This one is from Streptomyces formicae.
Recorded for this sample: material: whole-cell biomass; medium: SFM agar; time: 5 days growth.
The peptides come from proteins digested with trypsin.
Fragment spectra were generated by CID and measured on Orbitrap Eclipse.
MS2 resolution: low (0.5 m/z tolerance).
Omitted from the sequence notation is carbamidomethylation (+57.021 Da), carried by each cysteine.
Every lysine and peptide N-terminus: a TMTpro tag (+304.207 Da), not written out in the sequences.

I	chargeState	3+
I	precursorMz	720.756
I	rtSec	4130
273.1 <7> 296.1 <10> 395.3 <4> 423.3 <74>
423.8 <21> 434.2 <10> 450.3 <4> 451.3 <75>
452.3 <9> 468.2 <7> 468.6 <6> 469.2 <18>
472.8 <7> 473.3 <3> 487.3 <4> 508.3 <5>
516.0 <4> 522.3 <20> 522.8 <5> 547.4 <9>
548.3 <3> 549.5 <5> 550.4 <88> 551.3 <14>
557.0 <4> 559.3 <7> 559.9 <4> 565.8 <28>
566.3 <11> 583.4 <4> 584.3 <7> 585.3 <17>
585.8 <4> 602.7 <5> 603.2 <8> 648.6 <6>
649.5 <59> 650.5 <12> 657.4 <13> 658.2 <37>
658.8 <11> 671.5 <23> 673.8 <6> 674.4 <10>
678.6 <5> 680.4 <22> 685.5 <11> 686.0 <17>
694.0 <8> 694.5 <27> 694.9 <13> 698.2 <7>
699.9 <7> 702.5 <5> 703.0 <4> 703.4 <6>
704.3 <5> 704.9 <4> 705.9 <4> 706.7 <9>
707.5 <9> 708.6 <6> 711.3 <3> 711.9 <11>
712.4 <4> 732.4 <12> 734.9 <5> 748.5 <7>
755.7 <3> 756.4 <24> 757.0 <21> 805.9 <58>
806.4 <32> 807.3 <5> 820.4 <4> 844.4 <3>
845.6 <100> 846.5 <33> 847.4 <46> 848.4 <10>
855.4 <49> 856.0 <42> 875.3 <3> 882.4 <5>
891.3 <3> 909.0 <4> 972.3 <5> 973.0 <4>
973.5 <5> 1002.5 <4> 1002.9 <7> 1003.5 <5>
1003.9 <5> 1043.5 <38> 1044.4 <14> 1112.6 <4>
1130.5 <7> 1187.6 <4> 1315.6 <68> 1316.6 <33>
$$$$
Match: ELGQDPVSGQPVVVK
Confidence in the match: almost certain
Molecular formula: C84[13C]14H164N20[15N]4O29
Matched intensity: 63%
Bond coverage: 12 of 14
Observed mass: 2159.246 Da
Order not fixed by the main ion series: G3-Q4, P6-V7
Peak labels:
mz,ion
451.3,y1
550.4,y2
649.5,y3
748.5,y4
845.6,y5
423.3,y5²⁺
487.3,y6²⁺
516.0,y7²⁺
657.4,y10²⁺
434.2,b1
547.4,b2
732.4,b4
847.4,b5
1043.5,b7
522.3,b7²⁺
1130.5,b8
565.8,b8²⁺
1187.6,b9
1315.6,b10
658.2,b10²⁺
756.4,b12²⁺
805.9,b13²⁺
855.4,b14²⁺
1112.6,b8-H2O
585.3,b9-H2O²⁺
452.3,y1 M+1
548.3,b2 M+1
551.3,y2 M+1
650.5,y3 M+1
846.5,y5 M+1
848.4,b5 M+1
1044.4,b7 M+1
1316.6,b10 M+1